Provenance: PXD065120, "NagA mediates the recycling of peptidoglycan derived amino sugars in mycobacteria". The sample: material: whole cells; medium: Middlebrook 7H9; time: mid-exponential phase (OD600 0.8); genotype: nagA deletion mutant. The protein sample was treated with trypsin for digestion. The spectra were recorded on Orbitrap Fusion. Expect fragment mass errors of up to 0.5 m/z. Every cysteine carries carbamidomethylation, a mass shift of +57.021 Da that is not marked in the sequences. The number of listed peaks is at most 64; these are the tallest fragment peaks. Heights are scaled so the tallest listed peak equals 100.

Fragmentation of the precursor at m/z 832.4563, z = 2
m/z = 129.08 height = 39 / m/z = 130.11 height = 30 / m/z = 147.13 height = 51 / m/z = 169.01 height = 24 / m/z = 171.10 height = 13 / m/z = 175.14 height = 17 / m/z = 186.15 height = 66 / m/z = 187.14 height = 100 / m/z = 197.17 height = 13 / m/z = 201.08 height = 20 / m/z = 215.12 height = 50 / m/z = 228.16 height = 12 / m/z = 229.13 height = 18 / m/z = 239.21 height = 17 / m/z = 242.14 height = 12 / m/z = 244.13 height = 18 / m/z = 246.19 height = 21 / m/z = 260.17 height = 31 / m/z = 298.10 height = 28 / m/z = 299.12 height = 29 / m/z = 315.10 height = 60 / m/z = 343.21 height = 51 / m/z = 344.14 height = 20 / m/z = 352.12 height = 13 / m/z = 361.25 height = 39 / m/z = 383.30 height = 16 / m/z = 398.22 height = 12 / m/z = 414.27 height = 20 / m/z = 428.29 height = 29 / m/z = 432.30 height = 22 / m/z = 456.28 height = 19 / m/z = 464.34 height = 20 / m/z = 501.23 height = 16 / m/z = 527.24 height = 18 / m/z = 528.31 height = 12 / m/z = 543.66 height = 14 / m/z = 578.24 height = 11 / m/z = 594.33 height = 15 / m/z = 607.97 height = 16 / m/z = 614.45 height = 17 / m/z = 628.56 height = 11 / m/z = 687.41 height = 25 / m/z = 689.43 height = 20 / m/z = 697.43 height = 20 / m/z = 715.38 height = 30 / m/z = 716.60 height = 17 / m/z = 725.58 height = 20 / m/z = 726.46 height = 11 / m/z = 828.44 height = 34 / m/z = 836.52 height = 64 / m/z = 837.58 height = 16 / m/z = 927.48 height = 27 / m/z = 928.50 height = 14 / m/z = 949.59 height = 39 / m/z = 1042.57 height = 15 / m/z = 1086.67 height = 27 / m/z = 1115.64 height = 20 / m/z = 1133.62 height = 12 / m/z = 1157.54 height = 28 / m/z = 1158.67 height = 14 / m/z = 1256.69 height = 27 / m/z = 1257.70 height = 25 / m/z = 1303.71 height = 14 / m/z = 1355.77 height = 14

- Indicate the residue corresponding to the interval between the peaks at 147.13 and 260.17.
  A difference of 113.04 is observed; it matches leucine or isoleucine (L/I), residue mass 113.08.

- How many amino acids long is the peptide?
  15 residues in total.

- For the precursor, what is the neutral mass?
  Neutral mass = 2 × (m/z − 1.00728) = 1662.898 Da.

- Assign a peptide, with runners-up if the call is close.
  {"TLFDTHIFGTVATIK": 0.99}

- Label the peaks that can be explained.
  - 129.08: y1-H2O
- 147.13: y1
- 187.14: a2
- 197.17: b2-H2O
- 215.12: b2
- 242.14: y2-H2O
- 260.17: y2
- 343.21: y3-H2O
- 361.25: y3
- 414.27: y4-H2O
- 432.30: y4
- 578.24: b5
- 594.33: y11²⁺
- 614.45: y6-H2O
- 687.41: a6
- 689.43: y7
- 697.43: b6-H2O
- 715.38: b6
- 725.58: y13²⁺
- 828.44: b7
- 836.52: y8
- 837.58: y8 isotope
- 949.59: y9
- 1086.67: y10
- 1115.64: b10-H2O
- 1133.62: b10
- 1303.71: b12

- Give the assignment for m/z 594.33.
  It is y11²⁺ at m/z 594.33: the last 11 residues (THIFGTVATIK), charge 2+.